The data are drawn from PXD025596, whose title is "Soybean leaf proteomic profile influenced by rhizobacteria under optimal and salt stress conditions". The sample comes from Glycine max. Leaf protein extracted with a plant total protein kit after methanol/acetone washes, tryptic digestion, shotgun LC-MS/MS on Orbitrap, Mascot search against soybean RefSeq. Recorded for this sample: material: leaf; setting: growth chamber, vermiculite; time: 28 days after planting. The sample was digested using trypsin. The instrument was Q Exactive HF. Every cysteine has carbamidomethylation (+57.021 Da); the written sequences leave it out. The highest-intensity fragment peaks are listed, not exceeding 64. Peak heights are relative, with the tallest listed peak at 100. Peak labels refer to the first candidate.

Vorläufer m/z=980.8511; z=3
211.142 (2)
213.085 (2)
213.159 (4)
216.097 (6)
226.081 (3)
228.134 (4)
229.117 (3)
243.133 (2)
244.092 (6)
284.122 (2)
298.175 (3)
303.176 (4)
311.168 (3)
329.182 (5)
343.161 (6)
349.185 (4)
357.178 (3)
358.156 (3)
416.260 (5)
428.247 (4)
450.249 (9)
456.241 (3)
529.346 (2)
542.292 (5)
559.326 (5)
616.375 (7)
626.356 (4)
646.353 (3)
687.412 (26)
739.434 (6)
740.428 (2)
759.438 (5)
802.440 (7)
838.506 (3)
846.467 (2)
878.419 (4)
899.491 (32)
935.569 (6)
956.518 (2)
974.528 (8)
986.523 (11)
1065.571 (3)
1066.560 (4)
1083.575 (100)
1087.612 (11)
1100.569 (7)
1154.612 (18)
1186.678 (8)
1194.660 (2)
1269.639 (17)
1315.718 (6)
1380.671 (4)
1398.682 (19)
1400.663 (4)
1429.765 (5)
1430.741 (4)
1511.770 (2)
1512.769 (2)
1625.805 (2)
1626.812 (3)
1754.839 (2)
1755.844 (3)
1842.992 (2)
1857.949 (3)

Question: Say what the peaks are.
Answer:
ion	m/z
y2	303.176
y3	416.260
y4	529.346
y5	616.375
y6	687.412
y7	802.440
y8	899.491
y8^2	450.249
y9	986.523
y10	1083.575
y10^2	542.292
y11	1154.612
y12	1269.639
y13	1398.682
y14	1511.770
y15	1625.805
y16	1754.839
b3	349.185
b5	559.326
b6	646.353
b7	759.438
b8	846.467
b9	974.528
b10	1087.612
b11	1186.678
b12	1315.718
b13	1429.765
b17	1857.949
y10-18	1065.571
y13-18	1380.671
b9-18	956.518
int PL	211.142
int PD	213.085
int IV	213.159
int SQ	216.097
int EN-18	226.081
int NI	228.134
int VE	229.117
int IE	243.133
int EN	244.092
int DAP	284.122
int PLS	298.175
int LSQ-18	311.168
int LSQ	329.182
int VEN	343.161
int ENI	357.178
int IED	358.156
int SQIV	428.247
int IVEN	456.241
y14 isotope	1512.769
y15 isotope	1626.812
y16 isotope	1755.844

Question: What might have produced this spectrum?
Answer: YGKPLSLSQIVENIEDAPSPDASLLQR, secure